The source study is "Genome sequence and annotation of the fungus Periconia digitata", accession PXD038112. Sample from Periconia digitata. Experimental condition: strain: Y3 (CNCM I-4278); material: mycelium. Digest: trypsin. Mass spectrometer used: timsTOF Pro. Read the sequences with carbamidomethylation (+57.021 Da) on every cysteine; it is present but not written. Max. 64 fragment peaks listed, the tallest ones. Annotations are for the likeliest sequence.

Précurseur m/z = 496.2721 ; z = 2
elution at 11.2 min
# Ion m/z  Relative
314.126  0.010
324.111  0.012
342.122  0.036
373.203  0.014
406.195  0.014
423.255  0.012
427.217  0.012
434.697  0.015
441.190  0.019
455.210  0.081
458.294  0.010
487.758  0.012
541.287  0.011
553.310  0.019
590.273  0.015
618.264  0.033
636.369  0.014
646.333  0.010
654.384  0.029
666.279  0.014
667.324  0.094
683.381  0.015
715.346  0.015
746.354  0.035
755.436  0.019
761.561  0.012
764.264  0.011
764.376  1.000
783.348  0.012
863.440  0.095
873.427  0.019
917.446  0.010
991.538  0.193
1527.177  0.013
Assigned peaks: y3 423.255; y5 667.324; y6 764.376; y7 863.440; parent-NH3++ 487.758; internal EIY 406.195; internal PDEI 455.210
ID: KVPDEIYK - 95%
Modifications: none
Precursor error: -9.0 ppm
From protein: Cytochrome b5 heme-binding domain-containing protein (PDIGIT_LOCUS10876, A0A9W4XU63)
Protein positions: 174-181